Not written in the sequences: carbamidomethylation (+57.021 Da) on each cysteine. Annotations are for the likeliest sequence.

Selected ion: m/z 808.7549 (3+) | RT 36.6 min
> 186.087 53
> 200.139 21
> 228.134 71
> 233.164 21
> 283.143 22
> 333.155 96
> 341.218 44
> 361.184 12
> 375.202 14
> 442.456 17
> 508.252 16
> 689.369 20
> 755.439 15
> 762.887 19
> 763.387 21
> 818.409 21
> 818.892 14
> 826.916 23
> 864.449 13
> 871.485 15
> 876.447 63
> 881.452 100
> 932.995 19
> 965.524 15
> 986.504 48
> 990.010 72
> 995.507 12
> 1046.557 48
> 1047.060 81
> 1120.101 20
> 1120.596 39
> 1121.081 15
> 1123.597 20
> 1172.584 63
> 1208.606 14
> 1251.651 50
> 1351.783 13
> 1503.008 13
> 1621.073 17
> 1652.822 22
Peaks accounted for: 361.18 = y3, 508.25 = y4, 881.45 = y7, 1123.60 = y9, 1251.65 = y10, 762.89 = y12++, 1652.82 = y13, 826.92 = y13++, 876.45 = y14++, 933.00 = y15++, 990.01 = y16++, 1046.56 = y17++, 1120.10 = y18++, 186.09 = b2, 333.16 = b3, 818.41 = y13-NH3++, 200.14 = internal LN-CO, 228.13 = internal LN, 341.22 = internal LNL, 375.20 = internal FLN, 763.39 = y12++ isotope, 1047.06 = y17++ isotope, 1120.60 = y18++ isotope
Best hit: NAFLNLVQCIQNKPLYFADR
Match confidence: 99%
PTMs: only the fixed ones | Chemical formula: C110H170N30O30S | Error: +0.4 ppm | Matched intensity: 73% | Bonds covered: 12 of 19 | Protein: Annexin A2 (ANXA2, P07355) | Measured neutral mass: 2423.243 Da

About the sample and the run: Organism: Homo sapiens. Sample conditions: run type: fraction series; strain: MHCC97H; material: cells; health: hepatocellular carcinoma; method: Q Exactive, data-dependent LC-MS/MS; fraction: fraction 22. Fragmentation = HCD.